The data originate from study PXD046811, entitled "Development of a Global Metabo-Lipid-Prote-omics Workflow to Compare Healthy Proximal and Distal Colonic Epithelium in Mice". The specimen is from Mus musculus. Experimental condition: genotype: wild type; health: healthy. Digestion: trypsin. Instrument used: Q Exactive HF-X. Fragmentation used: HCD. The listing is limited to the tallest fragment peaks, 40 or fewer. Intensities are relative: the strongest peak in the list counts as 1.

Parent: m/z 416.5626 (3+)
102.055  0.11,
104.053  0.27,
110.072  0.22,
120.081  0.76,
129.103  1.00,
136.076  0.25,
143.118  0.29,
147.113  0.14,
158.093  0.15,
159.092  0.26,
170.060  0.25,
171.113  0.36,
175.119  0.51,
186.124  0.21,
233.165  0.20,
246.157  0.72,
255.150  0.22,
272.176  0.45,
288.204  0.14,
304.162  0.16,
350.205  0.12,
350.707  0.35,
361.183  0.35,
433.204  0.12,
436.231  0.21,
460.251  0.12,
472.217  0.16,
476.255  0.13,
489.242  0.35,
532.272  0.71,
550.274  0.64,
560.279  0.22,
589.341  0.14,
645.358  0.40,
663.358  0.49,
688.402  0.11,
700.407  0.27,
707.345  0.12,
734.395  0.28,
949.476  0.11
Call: LGKLEFAQDAR
ID confidence: 0.99
Other contenders: none in contention
Mods: none | Chemical formula: C55H90N16O17 | Mass error: -0.8 ppm | Explained intensity: 36% | Bonds covered: 8 of 10 | Source protein: [F-actin]-monooxygenase MICAL1 (Mical1, Q8VDP3) | Residues: 346-356 | Taxon: Mus musculus
Fragment annotation: 175.119 y1, 246.157 y2, 361.183 y3, 489.242 y4, 560.279 y5, 707.345 y6, 949.476 y8, 171.113 b2, 688.402 b6, 158.093 y1-NH3, 472.217 y4-NH3, 143.118 a2, 102.055 imm. E, 120.081 imm. F